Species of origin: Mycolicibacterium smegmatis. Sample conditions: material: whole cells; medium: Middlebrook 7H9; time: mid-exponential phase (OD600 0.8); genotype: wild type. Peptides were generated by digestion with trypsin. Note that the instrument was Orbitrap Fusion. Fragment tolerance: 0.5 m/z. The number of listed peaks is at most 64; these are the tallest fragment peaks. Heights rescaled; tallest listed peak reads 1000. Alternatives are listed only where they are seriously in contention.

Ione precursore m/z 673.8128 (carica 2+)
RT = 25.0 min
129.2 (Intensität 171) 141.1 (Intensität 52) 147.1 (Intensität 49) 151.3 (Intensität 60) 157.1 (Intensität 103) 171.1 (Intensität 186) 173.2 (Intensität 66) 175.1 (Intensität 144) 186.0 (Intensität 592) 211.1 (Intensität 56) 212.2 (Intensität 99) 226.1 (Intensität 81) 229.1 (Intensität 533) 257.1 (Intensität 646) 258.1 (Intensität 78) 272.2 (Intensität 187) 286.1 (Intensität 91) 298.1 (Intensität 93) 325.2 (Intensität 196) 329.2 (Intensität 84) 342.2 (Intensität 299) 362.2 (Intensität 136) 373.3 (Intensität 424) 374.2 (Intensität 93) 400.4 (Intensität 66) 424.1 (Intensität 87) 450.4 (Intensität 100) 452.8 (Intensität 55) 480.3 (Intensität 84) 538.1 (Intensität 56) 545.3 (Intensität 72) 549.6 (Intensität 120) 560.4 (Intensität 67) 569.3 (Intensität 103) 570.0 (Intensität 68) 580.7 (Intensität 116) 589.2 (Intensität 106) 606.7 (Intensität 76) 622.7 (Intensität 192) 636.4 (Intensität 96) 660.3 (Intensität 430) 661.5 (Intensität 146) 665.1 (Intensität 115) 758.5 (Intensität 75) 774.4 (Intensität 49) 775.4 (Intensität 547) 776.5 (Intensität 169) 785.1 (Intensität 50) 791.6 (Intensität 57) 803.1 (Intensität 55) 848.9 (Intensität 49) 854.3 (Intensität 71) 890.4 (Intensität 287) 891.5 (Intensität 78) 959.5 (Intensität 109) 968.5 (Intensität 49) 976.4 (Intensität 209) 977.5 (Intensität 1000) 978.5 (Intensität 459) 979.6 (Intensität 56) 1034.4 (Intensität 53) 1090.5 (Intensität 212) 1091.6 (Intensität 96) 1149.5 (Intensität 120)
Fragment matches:
977.5,y9
257.1,b4
186.0,b3
775.4,y7
229.1,a4
978.5,y9 isotope
660.3,y6
373.3,y3
342.2,a5
890.4,y8
1090.5,y10
272.2,y2
129.2,b2
776.5,y7 isotope
661.5,y6 isotope
175.1,y1
665.1,prec-H2O^2+
959.5,y9-H2O
589.2,y5
157.1,y1-H2O
1091.6,y10 isotope
374.2,y3 isotope
480.3,y9-H2O^2+
891.5,y8 isotope
Peptide candidates: {"AGGAISDN(+0.98)ATDTPR": "98%"}
Mods: deamidation on N8
Molecular formula: C53H87N17O24
Mass error: +0.0 ppm
Share of listed intensity explained: 67%
Backbone bonds with an ion: 11 of 13
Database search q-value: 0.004
Protein match: Fatty acid synthase (MSMEI_4637, I7GCU8)
Residues: 1209-1222
Residues the ladder does not order: A1-G2, T10-D11